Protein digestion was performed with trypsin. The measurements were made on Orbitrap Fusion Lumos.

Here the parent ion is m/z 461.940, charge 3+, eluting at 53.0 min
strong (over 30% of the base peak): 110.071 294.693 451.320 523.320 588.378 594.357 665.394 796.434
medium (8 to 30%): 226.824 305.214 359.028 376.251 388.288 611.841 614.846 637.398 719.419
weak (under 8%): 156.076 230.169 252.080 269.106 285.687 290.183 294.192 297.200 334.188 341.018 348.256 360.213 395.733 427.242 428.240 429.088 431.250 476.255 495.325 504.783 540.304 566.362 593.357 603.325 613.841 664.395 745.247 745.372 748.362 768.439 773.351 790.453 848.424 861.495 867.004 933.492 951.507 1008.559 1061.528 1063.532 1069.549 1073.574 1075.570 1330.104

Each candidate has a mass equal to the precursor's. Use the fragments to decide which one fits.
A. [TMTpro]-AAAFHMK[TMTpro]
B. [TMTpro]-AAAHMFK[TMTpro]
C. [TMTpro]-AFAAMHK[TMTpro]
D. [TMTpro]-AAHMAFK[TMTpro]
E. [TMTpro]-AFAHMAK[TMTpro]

The answer is C. Count the b and y ions that match: 8 for A, 5 for B, 17 for C, 5 for D and 11 for E.

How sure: 99%
Assigned peaks:
| m/z | ion |
|---|---|
| 110.07 | imm. H |
| 269.11 | internal MH |
| 294.69 | y2++ |
| 305.21 | whole tag |
| 348.26 | a1 |
| 360.21 | y3++ |
| 376.25 | b1 |
| 395.73 | y4++ |
| 431.25 | y5++ |
| 451.32 | y1 |
| 495.33 | a2 |
| 504.78 | y6++ |
| 523.32 | b2 |
| 566.36 | a3 |
| 588.38 | y2 |
| 594.36 | b3 |
| 637.40 | a4 |
| 665.39 | b4 |
| 719.42 | y3 |
| 768.44 | a5 |
| 790.45 | y4 |
| 796.43 | b5 |
| 861.50 | y5 |
| 933.49 | b6 |
| 1008.56 | y6 |